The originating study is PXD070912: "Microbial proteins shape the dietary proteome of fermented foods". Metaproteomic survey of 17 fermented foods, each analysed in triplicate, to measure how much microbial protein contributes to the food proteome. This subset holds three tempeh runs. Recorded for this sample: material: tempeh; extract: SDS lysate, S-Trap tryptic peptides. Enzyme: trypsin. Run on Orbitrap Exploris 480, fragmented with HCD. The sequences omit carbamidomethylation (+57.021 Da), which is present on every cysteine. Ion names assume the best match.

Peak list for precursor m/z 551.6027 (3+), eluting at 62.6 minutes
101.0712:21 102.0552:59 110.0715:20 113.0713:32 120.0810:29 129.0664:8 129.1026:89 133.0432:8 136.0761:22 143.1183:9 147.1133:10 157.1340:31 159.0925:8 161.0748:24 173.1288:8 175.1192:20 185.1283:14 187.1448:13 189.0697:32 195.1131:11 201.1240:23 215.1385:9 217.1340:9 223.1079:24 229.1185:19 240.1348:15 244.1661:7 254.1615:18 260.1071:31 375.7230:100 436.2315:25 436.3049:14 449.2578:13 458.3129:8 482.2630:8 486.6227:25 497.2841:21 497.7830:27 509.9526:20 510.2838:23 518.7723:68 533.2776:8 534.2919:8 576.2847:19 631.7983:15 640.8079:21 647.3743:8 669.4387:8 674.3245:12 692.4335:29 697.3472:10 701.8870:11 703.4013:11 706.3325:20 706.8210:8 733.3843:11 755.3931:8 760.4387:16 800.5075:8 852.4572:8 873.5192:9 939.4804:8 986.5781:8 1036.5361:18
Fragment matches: 102.0552 immonium E, 110.0715 immonium H, 133.0432 immonium C(cam), 161.0748 a2, 189.0697 b2, 260.1071 b3, 458.3129 y4, 518.7723 y9++, 576.2847 y10++, 631.7983 y11-H2O++, 640.8079 y11++, 692.4335 y6, 697.3472 y12++, 852.4572 y7, 939.4804 y8, 1036.5361 y9
What it could be: {"GMAIEDPSCPHGIRL": "near certain, 99%"}
Chemical formula: C69H113N21O22S2
Theoretical neutral mass: 1651.7810 Da
Matched intensity: 30%
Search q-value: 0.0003
Observed mass: 1651.786 Da